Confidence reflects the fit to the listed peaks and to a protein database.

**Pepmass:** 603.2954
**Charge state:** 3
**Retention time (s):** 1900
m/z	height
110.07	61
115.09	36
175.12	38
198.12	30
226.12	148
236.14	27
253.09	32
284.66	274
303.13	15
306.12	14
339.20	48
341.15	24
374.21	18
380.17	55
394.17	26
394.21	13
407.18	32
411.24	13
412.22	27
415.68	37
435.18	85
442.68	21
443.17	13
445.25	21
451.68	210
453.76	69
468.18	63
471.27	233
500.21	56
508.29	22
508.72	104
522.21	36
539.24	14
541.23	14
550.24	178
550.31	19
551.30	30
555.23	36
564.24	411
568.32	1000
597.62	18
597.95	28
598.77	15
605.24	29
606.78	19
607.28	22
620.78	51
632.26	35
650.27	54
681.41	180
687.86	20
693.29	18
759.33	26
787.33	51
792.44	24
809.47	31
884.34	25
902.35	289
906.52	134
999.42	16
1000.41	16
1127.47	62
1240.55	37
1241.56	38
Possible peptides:
#1 (-17.03)-QWHSQHDPQLPPAQR | confident
PTMs: cyclisation to pyroglutamate on the N-terminus | Chemical formula: C80H114N26O23 | Matched intensity: 85% | Protein match: Neuromedin-U receptor 2 (NMUR2, Q9GZQ4) | Taxon: Homo sapiens
Peak identities:
- immonium H, 110.07
- y1, 175.12
- internal PQ-CO, 198.12
- internal PQ, 226.12
- y4^2+, 236.14
- b4-NH3^2+, 253.09
- y5^2+, 284.66
- internal PQL, 339.20
- internal DPQ, 341.15
- y3, 374.21
- b6^2+, 394.17
- internal PPAQ, 394.21
- a3, 407.18
- b3, 435.18
- b7-H2O^2+, 442.68
- y8-NH3^2+, 445.25
- b7^2+, 451.68
- y8^2+, 453.76
- internal SQHD, 468.18
- y4, 471.27
- b8^2+, 500.21
- b4, 522.21
- internal WHSQ, 539.24
- b9-H2O^2+, 555.23
- b9^2+, 564.24
- y5, 568.32
- p-NH3^3+, 597.62
- p-NH3^3+ 13C, 597.95
- b10^2+, 620.78
- b5-H2O, 632.26
- b5, 650.27
- y6, 681.41
- a6, 759.33
- b6, 787.33
- y7-NH3, 792.44
- y7, 809.47
- b7-H2O, 884.34
- b7, 902.35
- y8, 906.52
- b9, 1127.47
- b10, 1240.55
- b10 13C, 1241.56

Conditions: Species of origin: Homo sapiens. The peptides result from digestion with trypsin. For these spectra the fragmentation method was HCD.